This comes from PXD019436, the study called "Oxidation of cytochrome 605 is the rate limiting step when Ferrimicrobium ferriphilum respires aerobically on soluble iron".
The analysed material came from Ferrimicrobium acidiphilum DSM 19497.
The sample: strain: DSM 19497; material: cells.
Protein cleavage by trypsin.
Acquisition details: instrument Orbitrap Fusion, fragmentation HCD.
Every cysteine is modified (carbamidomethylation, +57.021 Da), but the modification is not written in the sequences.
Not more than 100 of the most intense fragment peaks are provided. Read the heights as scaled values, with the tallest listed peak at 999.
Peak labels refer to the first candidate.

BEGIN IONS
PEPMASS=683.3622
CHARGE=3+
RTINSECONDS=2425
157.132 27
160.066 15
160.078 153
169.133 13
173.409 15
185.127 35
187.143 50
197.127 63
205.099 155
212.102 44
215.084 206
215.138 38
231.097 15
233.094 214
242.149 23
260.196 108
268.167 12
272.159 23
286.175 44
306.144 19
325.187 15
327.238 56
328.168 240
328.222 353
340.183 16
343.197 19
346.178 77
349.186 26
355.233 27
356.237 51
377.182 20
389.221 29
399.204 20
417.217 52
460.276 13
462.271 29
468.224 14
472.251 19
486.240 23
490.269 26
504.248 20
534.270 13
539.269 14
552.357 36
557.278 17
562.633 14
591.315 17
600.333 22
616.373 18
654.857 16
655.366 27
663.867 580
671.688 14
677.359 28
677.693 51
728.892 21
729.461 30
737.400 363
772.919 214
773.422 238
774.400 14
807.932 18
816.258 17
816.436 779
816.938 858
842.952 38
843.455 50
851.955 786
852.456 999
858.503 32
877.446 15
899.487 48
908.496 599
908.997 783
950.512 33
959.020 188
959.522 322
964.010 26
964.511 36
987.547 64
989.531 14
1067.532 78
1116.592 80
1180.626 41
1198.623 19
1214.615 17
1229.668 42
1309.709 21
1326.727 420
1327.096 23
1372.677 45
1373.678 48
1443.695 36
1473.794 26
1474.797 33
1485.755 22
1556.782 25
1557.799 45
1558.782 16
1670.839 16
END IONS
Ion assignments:
- 260.196: y2 +IK
- 460.276: y4 +AE
- 616.373: y5 +R
- 729.461: y6 +L
- 858.503: y7 +E
- 987.547: y8 +E
- 1116.592: y9 +E
- 1229.668: y10 +L
- 1326.727: y11 +P
- 663.867: y11^2
- 1473.794: y12 +F
- 737.400: y12^2
- 772.919: y13^2 +A
- 816.436: y14^2 +S
- 851.955: y15^2 +A
- 908.496: y16^2 +L
- 959.020: y17^2 +T
- 233.094: b2 +MT
- 346.178: b3 +L
- 417.217: b4 +A
- 504.248: b5 +S
- 1309.709: y11-NH3
- 654.857: y11-H2O^2
- 728.892: y12-NH3^2
- 842.952: y15-H2O^2
- 899.487: y16-H2O^2
- 950.512: y17-NH3^2
- 215.084: b2-H2O
- 328.168: b3-H2O
- 399.204: b4-H2O
- 486.240: b5-H2O
- 557.278: b6-H2O
- 205.099: a2
- 389.221: a4
- 677.359: parent-H2O^3
- 677.693: parent-NH3^3
- 157.132: internal-LA-CO
- 185.127: internal-LA
- 187.143: internal-TL-CO
- 197.127: internal-TL-H2O
- 215.138: internal-TL
- 268.167: internal-TLA-H2O
- 272.159: internal-LAS
- 286.175: internal-TLA
- 306.144: internal-SAF
- 343.197: internal-LASA
- 377.182: internal-ASAF
- 773.422: y13^2 13C
- 816.938: y14^2 13C
- 843.455: y15-H2O^2 13C
- 852.456: y15^2 13C
- 908.997: y16^2 13C
- 959.522: y17^2 13C
- 1474.797: y12 13C
Proposed sequence: MTLASAFPLEEELRAEIK
Reliability: high
Elemental formula: C91H150N22O29S
Calculated mass: 2047.0660 Da
Precursor mass error: -0.6 ppm
Explained intensity: 85%
Bonds covered: 15 of 17
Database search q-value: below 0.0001
Source protein: Cell shape-determining protein MreB (mreB1, A0A0D8FY42)
Taxon: Ferrimicrobium acidiphilum
Stretches of unproven order: A15-E16, I17-K18